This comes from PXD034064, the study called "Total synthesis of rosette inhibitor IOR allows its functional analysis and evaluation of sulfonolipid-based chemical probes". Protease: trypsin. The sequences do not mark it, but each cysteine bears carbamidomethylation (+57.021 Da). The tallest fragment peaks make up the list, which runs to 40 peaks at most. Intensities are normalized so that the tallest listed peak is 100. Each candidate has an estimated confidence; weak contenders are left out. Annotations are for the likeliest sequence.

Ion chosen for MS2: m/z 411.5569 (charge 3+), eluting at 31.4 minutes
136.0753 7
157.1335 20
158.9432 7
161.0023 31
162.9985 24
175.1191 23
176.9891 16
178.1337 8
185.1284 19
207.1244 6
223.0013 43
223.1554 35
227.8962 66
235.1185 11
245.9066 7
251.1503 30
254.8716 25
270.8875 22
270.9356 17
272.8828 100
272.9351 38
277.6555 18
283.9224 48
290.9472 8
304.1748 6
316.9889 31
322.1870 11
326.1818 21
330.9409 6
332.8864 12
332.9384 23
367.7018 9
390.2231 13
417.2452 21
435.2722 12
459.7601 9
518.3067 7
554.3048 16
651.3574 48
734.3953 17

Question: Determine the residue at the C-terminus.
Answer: Arginine, symbol R.

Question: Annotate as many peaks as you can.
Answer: y1 (175.1191); y3 (417.2452); y4 (554.3048); y4 2+ (277.6555); y5 (651.3574); y5 2+ (326.1818); b2 (251.1503); b3 (322.1870); b4 (435.2722); y6-CH4SO (734.3953); b3-H2O (304.1748); b5-CH4SO (518.3067); a2 (223.1554); prec-CH4SO 3+ (390.2231)

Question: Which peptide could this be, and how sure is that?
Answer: HLAIM[Oxidation]PHIER 99%

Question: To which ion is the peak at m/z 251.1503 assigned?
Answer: At m/z 251.1503: b2, corresponding to the first 2 residues (HL), charge 1+.

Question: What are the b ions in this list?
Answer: b2, b3 and b4.

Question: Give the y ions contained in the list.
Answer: y1, y3, y4 and y5.

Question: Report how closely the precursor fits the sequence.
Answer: The theoretical m/z is 411.5571, which gives an error of -0.6 ppm.